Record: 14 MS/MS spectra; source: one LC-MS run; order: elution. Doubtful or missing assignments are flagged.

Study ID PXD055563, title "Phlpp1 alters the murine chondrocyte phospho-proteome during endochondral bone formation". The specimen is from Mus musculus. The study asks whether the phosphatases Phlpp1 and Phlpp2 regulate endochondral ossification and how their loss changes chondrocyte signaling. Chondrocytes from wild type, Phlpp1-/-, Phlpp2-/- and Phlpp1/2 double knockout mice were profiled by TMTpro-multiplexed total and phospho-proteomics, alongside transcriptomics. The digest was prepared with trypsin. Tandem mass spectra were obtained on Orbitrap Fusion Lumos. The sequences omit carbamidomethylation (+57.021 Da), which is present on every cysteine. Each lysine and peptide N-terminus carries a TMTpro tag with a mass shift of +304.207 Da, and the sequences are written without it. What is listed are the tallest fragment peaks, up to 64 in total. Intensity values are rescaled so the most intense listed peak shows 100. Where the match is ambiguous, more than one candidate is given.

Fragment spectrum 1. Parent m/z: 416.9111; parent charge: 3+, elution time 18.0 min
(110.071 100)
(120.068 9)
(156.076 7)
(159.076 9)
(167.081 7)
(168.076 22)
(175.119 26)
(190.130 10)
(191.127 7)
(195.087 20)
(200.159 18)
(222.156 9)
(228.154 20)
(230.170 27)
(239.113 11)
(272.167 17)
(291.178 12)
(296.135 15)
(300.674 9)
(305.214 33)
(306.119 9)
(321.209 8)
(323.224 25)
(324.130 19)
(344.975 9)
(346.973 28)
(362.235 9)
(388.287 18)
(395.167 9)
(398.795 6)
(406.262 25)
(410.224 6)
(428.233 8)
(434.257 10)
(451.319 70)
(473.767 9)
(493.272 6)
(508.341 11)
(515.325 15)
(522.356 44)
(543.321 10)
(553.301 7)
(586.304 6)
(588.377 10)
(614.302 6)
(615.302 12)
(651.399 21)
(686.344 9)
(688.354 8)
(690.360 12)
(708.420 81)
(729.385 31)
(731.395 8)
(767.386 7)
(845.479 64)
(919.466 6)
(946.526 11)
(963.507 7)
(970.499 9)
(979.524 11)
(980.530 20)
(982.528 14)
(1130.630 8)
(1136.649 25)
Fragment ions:
* 175.119 = y1 +R
* 272.167 = y2 +P
* 543.321 = y5 +LSA
* 300.674 = y6++ +G
* 362.235 = b1 +G
* 493.272 = b2 +M
* 305.214 = whole tag
Suggested sequence: GMRGLSAPR
Estimated confidence: leaning

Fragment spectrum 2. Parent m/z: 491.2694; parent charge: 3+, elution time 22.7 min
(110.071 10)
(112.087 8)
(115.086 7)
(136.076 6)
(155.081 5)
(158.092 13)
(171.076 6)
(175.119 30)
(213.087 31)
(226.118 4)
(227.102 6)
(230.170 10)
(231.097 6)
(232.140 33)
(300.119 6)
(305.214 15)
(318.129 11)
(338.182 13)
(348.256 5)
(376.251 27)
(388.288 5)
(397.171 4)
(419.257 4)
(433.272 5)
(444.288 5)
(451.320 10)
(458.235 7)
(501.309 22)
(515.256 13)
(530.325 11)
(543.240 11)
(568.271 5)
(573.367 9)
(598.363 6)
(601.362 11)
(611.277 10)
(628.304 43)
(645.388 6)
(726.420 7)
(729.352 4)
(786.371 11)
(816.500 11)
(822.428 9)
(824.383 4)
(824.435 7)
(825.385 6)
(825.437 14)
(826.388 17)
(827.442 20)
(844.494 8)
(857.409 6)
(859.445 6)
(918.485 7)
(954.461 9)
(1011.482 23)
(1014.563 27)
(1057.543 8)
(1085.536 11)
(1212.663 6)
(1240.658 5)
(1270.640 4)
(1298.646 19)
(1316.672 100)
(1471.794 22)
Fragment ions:
* 175.119 = y1 +R
* 232.140 = y2 +G
* 458.235 = y4 +EP
* 376.251 = b1 +A
* 433.272 = b2 +G
* 1014.563 = b7
* 1240.658 = b9 +EP
* 158.092 = y1-NH3
* 348.256 = a1
* 1212.663 = a9
* 1471.794 = prec
* 112.087 = R-NH3 immonium
* 305.214 = whole tag
Suggested sequence: AGEQPRAEPGR
Estimated confidence: tentative

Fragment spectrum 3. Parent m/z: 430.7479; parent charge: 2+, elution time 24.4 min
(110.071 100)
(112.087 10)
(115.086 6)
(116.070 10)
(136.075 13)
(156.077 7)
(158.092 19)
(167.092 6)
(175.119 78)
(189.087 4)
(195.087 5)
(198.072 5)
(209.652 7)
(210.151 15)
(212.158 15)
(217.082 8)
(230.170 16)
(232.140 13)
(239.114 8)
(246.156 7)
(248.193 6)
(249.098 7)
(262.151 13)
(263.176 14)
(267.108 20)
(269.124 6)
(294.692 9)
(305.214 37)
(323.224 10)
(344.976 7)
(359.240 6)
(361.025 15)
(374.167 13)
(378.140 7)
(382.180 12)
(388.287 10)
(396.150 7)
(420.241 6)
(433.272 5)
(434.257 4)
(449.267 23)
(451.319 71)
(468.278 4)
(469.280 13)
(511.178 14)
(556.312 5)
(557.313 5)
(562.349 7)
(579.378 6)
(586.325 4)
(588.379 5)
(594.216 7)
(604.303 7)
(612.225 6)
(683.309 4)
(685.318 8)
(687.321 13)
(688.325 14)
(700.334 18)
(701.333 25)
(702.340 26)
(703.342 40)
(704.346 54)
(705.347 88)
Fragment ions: -
Suggested sequence: unassigned

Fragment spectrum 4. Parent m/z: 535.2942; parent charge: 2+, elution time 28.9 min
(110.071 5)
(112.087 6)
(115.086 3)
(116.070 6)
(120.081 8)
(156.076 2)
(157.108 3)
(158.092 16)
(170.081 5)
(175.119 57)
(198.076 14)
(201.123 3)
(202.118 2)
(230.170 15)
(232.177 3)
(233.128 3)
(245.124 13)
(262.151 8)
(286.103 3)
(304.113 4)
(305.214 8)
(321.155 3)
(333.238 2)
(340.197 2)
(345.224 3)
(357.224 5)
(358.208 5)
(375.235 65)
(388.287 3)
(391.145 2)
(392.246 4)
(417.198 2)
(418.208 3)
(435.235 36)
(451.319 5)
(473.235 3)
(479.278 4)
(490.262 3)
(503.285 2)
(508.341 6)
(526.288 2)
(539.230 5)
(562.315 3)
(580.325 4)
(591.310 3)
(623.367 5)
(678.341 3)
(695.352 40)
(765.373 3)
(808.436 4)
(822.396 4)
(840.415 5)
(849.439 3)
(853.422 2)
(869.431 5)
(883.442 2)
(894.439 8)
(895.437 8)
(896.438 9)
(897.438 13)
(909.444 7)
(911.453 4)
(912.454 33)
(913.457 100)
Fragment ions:
* 175.119 = y1 +R
* 262.151 = y2 +S
* 375.235 = y3 +L
* 490.262 = y4 +D
* 591.310 = y5 +T
* 678.341 = y6 +S
* 392.246 = b1 +S
* 479.278 = b2 +S
* 580.325 = b3 +T
* 695.352 = b4 +D
* 808.436 = b5 +L
* 157.108 = y1-H2O
* 158.092 = y1-NH3
* 245.124 = y2-NH3
* 357.224 = y3-H2O
* 358.208 = y3-NH3
* 473.235 = y4-NH3
* 562.315 = b3-H2O
* 526.288 = prec-H2O++
* 286.103 = internal STD-H2O
* 304.113 = internal STD
* 417.198 = internal STDL
* 112.087 = R-NH3 immonium
* 305.214 = whole tag
Suggested sequence: SSTDLSR
Estimated confidence: fairly confident
Modified residues: only the fixed ones | Molecular formula: C37[13C]7H77N11[15N]2O17 | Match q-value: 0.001 | Stretches of unproven order: none

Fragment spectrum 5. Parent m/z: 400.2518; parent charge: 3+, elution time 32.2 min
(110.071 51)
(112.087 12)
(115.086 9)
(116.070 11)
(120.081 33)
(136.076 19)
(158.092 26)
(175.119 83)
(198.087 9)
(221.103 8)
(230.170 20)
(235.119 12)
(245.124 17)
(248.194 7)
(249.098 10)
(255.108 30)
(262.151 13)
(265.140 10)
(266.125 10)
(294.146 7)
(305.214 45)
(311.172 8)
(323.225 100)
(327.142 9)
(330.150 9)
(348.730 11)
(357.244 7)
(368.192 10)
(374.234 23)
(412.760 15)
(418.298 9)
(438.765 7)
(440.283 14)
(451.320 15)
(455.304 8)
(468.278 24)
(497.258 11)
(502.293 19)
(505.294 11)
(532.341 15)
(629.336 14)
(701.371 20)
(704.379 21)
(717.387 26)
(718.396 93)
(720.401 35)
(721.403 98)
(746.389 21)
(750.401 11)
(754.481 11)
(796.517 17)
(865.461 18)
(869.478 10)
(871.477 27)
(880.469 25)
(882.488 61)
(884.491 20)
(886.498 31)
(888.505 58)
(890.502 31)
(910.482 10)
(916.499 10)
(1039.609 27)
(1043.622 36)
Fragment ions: -
Suggested sequence: no reliable match

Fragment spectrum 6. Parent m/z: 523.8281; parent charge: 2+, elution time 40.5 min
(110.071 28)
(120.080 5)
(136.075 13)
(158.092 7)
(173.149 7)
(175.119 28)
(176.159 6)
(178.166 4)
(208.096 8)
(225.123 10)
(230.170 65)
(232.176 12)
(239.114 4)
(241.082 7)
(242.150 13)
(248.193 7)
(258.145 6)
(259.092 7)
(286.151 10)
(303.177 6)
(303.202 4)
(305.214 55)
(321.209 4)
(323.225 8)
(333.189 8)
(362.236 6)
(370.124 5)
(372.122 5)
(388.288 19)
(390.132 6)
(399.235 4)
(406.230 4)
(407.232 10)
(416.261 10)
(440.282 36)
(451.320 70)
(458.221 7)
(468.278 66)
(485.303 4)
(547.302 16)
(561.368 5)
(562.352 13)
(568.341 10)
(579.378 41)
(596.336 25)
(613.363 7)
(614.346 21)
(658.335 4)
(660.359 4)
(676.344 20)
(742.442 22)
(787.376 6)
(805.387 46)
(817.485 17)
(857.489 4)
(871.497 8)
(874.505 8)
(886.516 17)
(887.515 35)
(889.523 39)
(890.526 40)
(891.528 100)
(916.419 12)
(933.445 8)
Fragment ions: -
Suggested sequence: unknown

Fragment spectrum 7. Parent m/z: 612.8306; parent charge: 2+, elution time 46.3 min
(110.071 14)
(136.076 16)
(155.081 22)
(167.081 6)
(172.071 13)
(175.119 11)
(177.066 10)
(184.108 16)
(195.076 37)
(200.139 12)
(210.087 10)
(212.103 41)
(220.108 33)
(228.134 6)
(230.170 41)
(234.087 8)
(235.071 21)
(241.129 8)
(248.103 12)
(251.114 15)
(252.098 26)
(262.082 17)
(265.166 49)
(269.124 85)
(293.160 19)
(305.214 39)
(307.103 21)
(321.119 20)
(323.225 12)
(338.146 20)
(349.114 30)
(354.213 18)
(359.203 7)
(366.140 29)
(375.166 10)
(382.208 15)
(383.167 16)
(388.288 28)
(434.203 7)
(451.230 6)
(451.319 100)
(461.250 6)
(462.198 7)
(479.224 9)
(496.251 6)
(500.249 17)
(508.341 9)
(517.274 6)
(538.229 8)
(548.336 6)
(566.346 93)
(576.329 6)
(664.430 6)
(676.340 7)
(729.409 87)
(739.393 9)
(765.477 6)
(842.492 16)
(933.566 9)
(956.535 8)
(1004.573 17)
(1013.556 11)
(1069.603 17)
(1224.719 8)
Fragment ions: -
Suggested sequence: not identified

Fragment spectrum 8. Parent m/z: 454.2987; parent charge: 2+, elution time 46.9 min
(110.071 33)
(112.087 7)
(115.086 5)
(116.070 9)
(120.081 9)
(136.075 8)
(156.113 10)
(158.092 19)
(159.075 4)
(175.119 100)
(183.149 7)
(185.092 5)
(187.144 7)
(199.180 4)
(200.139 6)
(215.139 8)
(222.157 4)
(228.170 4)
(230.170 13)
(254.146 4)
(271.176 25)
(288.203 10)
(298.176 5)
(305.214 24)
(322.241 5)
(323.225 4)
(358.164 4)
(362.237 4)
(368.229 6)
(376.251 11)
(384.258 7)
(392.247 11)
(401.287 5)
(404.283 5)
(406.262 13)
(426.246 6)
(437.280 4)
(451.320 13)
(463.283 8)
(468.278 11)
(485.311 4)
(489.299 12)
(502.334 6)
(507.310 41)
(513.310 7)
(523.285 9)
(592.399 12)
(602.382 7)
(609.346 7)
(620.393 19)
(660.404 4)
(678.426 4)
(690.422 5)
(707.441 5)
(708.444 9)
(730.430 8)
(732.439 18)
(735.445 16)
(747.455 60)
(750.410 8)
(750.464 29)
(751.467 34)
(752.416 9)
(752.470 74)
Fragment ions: -
Suggested sequence: none found

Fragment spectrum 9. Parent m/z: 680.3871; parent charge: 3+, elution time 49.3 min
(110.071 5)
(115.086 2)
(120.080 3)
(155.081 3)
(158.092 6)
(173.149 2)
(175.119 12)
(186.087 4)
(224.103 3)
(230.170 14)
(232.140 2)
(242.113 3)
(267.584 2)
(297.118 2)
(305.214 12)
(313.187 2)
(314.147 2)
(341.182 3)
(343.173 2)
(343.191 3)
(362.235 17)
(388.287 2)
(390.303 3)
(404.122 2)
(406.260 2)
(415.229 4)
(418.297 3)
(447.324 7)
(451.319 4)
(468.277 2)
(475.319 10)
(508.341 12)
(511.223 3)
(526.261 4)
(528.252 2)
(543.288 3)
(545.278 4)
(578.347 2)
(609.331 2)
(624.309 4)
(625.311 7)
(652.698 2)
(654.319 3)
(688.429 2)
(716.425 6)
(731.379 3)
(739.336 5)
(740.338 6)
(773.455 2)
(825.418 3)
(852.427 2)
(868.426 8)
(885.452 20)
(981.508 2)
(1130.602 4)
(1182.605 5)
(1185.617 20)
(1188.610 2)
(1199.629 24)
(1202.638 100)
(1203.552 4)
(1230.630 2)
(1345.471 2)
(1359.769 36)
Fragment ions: -
Suggested sequence: no confident match

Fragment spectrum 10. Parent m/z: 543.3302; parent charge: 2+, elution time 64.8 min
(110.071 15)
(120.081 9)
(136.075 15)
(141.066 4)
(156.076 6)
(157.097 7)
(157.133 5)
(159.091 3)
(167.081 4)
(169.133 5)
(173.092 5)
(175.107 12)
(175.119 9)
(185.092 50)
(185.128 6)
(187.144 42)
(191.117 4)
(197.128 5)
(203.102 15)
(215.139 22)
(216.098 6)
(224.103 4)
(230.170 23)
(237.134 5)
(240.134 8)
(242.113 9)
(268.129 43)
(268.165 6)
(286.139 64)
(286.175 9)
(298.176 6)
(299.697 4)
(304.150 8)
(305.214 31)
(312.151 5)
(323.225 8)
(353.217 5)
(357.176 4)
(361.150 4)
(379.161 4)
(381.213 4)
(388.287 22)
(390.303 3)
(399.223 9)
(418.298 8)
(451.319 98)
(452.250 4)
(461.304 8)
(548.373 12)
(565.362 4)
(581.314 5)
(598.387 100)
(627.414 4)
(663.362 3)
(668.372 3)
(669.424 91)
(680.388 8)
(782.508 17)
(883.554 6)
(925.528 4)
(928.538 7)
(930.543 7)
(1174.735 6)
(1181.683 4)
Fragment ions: -
Suggested sequence: unassigned

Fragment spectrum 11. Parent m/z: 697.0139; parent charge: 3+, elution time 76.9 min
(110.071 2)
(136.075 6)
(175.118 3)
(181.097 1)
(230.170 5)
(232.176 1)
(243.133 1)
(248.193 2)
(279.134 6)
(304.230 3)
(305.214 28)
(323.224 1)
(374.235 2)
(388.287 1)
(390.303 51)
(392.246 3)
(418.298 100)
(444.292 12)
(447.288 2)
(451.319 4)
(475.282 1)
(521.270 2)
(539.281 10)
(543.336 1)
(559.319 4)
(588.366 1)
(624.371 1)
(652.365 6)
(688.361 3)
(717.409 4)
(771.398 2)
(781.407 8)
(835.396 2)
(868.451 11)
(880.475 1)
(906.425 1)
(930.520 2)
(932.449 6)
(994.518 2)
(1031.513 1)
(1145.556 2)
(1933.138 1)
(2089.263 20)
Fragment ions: -
Suggested sequence: unknown

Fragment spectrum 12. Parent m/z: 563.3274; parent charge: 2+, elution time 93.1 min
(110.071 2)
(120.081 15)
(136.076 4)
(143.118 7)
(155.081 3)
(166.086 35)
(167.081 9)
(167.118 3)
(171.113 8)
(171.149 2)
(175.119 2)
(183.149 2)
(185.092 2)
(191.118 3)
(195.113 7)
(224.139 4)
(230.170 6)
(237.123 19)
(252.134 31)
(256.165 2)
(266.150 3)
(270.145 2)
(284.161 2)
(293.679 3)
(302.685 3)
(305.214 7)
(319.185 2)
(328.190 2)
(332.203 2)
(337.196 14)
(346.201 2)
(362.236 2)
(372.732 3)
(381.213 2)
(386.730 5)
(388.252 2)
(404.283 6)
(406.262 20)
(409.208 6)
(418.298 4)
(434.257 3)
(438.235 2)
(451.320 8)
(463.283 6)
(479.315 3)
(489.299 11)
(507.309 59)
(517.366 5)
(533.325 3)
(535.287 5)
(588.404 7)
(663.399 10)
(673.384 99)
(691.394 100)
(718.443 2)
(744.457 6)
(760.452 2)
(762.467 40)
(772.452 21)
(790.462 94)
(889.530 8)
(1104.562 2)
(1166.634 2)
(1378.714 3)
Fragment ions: -
Suggested sequence: unidentified

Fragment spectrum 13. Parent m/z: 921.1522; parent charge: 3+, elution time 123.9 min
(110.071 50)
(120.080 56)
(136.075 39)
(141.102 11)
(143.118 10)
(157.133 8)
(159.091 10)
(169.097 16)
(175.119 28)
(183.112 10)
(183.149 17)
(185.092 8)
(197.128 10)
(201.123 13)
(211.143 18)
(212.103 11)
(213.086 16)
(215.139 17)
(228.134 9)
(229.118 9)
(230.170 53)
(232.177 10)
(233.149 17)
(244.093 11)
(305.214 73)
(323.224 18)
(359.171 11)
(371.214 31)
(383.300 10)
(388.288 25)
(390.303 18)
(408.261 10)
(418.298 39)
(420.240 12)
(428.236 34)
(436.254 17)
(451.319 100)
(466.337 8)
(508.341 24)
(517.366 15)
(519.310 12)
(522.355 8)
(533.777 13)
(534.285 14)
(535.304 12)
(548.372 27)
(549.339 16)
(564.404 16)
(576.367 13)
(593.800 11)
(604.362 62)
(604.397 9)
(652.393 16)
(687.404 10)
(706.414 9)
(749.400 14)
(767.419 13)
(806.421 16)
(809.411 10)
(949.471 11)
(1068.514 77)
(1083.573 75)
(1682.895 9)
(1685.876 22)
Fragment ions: -
Suggested sequence: no reliable match

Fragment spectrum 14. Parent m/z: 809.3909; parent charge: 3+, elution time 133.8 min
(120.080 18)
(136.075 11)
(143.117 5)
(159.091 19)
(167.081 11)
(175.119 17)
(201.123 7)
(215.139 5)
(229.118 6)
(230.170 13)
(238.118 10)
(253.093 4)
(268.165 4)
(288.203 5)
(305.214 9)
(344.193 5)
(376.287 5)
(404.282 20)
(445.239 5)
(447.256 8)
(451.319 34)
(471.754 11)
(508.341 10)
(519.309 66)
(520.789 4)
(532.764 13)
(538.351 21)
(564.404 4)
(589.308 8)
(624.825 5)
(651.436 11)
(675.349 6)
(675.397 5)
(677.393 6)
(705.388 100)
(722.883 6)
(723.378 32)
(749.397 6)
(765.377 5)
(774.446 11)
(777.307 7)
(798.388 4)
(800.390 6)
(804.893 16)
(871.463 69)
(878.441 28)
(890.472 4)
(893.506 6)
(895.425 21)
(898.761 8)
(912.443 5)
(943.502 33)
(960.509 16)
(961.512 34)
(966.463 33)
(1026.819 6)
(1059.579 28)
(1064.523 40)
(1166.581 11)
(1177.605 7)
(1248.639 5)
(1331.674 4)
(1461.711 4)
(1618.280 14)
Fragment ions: -
Suggested sequence: unassigned